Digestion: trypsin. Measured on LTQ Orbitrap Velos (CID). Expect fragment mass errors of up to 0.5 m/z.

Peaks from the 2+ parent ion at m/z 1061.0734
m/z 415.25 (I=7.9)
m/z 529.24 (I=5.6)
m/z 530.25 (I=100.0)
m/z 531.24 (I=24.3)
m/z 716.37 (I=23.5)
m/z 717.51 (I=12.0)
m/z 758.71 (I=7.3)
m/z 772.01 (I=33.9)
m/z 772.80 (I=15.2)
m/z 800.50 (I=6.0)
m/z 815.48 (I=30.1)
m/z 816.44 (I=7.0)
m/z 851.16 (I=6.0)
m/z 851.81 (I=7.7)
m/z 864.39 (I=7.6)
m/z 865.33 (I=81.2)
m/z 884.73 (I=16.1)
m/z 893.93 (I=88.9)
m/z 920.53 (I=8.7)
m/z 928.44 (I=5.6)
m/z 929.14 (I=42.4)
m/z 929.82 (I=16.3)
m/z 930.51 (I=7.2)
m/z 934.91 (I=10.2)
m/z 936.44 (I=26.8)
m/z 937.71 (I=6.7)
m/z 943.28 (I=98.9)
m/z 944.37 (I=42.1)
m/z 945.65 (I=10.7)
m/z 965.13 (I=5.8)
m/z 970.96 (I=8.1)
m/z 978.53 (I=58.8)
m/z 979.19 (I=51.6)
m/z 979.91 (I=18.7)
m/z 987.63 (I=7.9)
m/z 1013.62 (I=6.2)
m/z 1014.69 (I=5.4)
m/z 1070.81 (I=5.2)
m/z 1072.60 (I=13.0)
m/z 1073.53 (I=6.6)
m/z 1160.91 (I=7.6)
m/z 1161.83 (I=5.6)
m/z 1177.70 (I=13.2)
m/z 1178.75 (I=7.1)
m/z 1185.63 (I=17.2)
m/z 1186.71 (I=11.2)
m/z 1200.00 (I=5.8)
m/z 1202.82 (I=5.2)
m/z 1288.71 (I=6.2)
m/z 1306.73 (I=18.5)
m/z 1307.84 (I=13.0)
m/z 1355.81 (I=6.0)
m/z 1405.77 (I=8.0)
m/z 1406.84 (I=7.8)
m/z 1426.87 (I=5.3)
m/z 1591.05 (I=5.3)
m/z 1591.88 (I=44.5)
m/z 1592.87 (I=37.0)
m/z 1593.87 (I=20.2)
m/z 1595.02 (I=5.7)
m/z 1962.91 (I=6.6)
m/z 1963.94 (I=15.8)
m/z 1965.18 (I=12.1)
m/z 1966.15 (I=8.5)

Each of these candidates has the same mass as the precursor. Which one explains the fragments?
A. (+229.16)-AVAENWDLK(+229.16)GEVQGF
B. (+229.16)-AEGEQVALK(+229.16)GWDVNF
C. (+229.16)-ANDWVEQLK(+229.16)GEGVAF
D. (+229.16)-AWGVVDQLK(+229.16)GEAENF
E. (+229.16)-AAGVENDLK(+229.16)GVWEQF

Answer: C
b and y ions that find a matching peak: 2 for A, 1 for B, 18 for C, 1 for D and 2 for E.

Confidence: very high, 99%
Marked peaks: 530.25 is b3+; 943.28 is b13++; 893.93 is b12++; 865.33 is b11++; 978.53 is b14++; 1591.88 is y12+; 1592.87 is y12+ isotope; 772.01 is b9++; 815.48 is b5+; 936.44 is y7+; 531.24 is b3+ isotope; 716.37 is b4+; 1306.73 is y10+; 1185.63 is b8+; 1177.70 is y9+; 1072.60 is b7+; 1307.84 is y10+ isotope; 717.51 is b4+ isotope; 1186.71 is b8+ isotope; 1405.77 is y11+; 415.25 is b2+; 1406.84 is y11+ isotope; 1178.75 is y9+ isotope; 816.44 is b5+ isotope; 1073.53 is b7+ isotope; 1288.71 is y10-H2O+; 800.50 is b10++